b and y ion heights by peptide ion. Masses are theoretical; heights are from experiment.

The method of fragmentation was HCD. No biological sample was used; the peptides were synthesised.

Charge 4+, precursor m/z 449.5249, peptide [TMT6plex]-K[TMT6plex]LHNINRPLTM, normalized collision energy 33
<pre>
150.058;40 (y1)
251.106;15 (y2)
279.862;15 (b3^3)
294.218;14 (b1^2)
317.876;46 (b4^3)
350.760;47 (b2^2)
355.571;3 (b5^3)
419.289;100 (b3^2)
445.619;21 (b7^3)
461.243;5 (y4)
476.311;60 (b4^2)
477.970;13 (b8^3)
515.664;43 (b9^3)
532.853;5 (b5^2)
549.347;22 (b10^3)
587.428;3 (b1)
589.874;6 (b6^2)
617.344;5 (y5)
700.512;1 (b2)
716.451;1 (b8^2)
731.387;40 (y6)
844.471;9 (y7)
958.514;3 (y8)
</pre>

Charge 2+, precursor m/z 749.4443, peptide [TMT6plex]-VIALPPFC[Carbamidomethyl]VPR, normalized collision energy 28
<pre>
175.119;2 (y1)
272.172;7 (y2)
329.239;58 (b1)
371.240;2 (y3)
436.726;2 (y7^2)
442.323;32 (b2)
513.360;41 (b3)
531.271;1 (y4)
626.444;100 (b4)
723.497;2 (b5)
775.392;6 (y6)
872.445;88 (y7)
985.529;11 (y8)
1056.566;16 (y9)
1127.648;2 (b8)
1169.650;23 (y10)
1226.717;3 (b9)
</pre>

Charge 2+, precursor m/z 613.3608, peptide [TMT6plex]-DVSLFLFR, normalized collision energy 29
<pre>
175.119;92 (y1)
322.187;8 (y2)
345.197;41 (b1)
435.271;7 (y3)
444.266;16 (b2)
531.298;15 (b3)
582.340;9 (y4)
644.382;49 (b4)
695.424;4 (y5)
782.456;27 (y6)
791.450;91 (b5)
881.524;46 (y7)
904.534;100 (b6)
1051.603;40 (b7)
</pre>

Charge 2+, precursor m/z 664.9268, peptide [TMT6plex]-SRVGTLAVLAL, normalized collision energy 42
<pre>
132.102;13 (y1)
203.139;16 (y2)
365.724;6 (b5^2)
422.266;24 (b6^2)
457.785;100 (b7^2)
473.303;3 (b2)
506.829;14 (y10^2)
507.319;63 (b8^2)
563.861;20 (b9^2)
599.379;4 (b10^2)
730.441;2 (b5)
843.525;7 (b6)
914.562;28 (b7)
1012.651;1 (y10)
1013.630;14 (b8)
1126.715;2 (b9)
</pre>

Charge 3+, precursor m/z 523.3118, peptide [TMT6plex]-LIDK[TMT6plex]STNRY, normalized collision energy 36
<pre>
182.081;12 (y1)
338.182;5 (y2)
343.254;44 (b1)
452.225;6 (y3)
456.338;22 (b2)
464.815;47 (b4^2)
499.285;100 (y6^2)
508.331;41 (b5^2)
553.273;6 (y4)
556.799;21 (y7^2)
558.855;38 (b6^2)
571.365;98 (b3)
613.341;54 (y8^2)
615.877;73 (b7^2)
640.305;13 (y5)
997.563;2 (y6)
1112.590;4 (y7)
1225.674;3 (y8)
</pre>

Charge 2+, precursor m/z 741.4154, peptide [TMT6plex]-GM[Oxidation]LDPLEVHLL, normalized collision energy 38
<pre>
245.186;7 (y2)
287.192;3 (b1)
382.245;44 (y3)
434.227;7 (b2)
481.313;6 (y4)
547.311;8 (b3)
619.326;14 (b9^2)
662.338;100 (b4)
675.868;2 (b10^2)
759.391;8 (b5)
820.493;6 (y7)
872.475;17 (b6)
1001.518;62 (b7)
1100.586;44 (b8)
</pre>

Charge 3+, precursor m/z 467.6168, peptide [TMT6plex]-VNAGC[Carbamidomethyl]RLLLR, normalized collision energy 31
<pre>
175.119;100 (y1)
201.147;1 (y3^2)
257.689;2 (y4^2)
288.203;19 (y2)
329.239;14 (b1)
335.740;6 (y5^2)
401.287;28 (y3)
415.755;3 (y6^2)
443.282;45 (b2)
444.240;37 (b6^2)
479.784;7 (y8^2)
500.782;35 (b7^2)
536.806;23 (y9^2)
557.324;97 (b8^2)
571.340;41 (b4)
613.866;98 (b9^2)
731.371;7 (b5)
1072.604;3 (y9)
1113.640;2 (b8)
</pre>

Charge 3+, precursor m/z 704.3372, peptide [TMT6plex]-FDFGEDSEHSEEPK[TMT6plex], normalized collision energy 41
<pre>
237.168;1 (y2^2)
376.276;49 (y1)
473.328;100 (y2)
478.256;3 (y6^2)
492.266;46 (b2)
602.371;11 (y3)
639.334;15 (b3)
647.283;5 (b9^2)
696.355;17 (b4)
731.414;14 (y4)
818.446;22 (y5)
825.398;15 (b5)
940.425;41 (b6)
955.505;4 (y6)
1027.457;17 (b7)
1156.500;20 (b8)
</pre>

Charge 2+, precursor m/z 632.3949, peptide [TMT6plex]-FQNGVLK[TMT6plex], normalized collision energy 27
<pre>
376.276;100 (y1)
377.239;97 (b1)
489.360;55 (y2)
505.297;50 (b2)
588.428;10 (y3)
619.340;30 (b3)
645.450;38 (y4)
676.362;13 (b4)
759.493;30 (y5)
775.430;30 (b5)
887.551;29 (y6)
</pre>

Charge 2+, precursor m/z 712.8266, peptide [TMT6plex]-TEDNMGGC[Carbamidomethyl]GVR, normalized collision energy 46
<pre>
175.119;100 (y1)
331.218;18 (b1)
460.260;9 (b2)
575.287;49 (b3)
605.282;9 (y6)
689.330;42 (b4)
850.366;41 (y8)
877.392;9 (b6)
934.414;7 (b7)
965.393;8 (y9)
1094.444;10 (b8)
</pre>

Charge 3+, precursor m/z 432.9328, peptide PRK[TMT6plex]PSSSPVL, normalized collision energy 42
<pre>
132.102;82 (y1)
231.170;4 (y2)
254.161;20 (b2)
306.213;27 (b3^2)
354.740;2 (b4^2)
398.256;22 (b5^2)
441.772;47 (b6^2)
485.288;100 (b7^2)
533.814;16 (b8^2)
583.348;2 (b9^2)
969.568;4 (b7)
</pre>

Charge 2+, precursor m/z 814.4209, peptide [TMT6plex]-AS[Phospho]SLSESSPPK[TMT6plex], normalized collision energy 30
<pre>
301.207;22 (b1)
376.276;37 (y1)
468.206;14 (b2)
473.328;14 (y2)
570.381;100 (y3)
657.413;25 (y4)
668.322;16 (b4)
744.445;31 (y5)
873.488;19 (y6)
884.396;7 (b6)
960.520;39 (y7)
1058.460;5 (b8)
1073.604;6 (y8)
1160.636;21 (y9)
</pre>

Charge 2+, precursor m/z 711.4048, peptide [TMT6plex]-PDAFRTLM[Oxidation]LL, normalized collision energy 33
<pre>
132.102;3 (y1)
245.186;16 (y2)
392.221;6 (y3)
408.732;13 (b5^2)
442.250;100 (b2)
459.256;8 (b6^2)
513.287;8 (b3)
515.798;10 (b7^2)
589.315;27 (b8^2)
645.858;24 (b9^2)
660.355;8 (b4)
980.560;23 (y8)
1030.588;3 (b7)
1095.587;3 (y9)
</pre>